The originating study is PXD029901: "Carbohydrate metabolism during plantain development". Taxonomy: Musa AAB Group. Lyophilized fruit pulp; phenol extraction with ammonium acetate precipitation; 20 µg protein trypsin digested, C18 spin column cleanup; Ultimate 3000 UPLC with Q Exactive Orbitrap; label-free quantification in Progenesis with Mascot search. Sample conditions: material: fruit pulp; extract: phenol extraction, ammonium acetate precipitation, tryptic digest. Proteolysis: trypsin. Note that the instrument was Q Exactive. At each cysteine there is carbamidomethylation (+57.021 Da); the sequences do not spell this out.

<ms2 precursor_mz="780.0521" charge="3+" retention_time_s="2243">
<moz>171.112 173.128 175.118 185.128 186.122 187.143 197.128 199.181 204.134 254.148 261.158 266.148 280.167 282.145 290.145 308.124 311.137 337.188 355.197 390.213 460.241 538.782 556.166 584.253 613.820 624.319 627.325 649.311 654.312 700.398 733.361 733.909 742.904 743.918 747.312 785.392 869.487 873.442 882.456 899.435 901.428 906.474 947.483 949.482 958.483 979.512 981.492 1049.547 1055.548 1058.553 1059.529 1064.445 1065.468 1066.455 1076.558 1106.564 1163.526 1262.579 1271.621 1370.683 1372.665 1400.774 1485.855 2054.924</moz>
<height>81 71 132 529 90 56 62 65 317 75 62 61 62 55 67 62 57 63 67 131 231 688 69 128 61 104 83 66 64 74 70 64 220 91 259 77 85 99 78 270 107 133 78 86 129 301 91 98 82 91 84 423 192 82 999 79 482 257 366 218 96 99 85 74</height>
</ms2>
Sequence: MDSHIYPGYVVPPSYDSLLGK
Chance of being right: 0.90
Alternatives: nothing close
Theoretical neutral mass: 2337.1351 Da
Precursor error: -0.3 ppm
Precursor neutral mass: 2337.134 Da
Residues whose order the peaks leave open: M1-I5, P7-Y9, S14-L19, G20-K21
Fragment ions: 171.112 is int LG, 186.122 is y2-H2O, 197.128 is int VP, 204.134 is y2, 282.145 is int PPS, 538.782 is y10(2+), 584.253 is b5, 747.312 is b6, 882.456 is y8, 979.512 is y9, 1058.553 is y10-H2O, 1059.529 is y10-NH3, 1064.445 is b9, 1076.558 is y10, 1163.526 is b10, 1262.579 is b11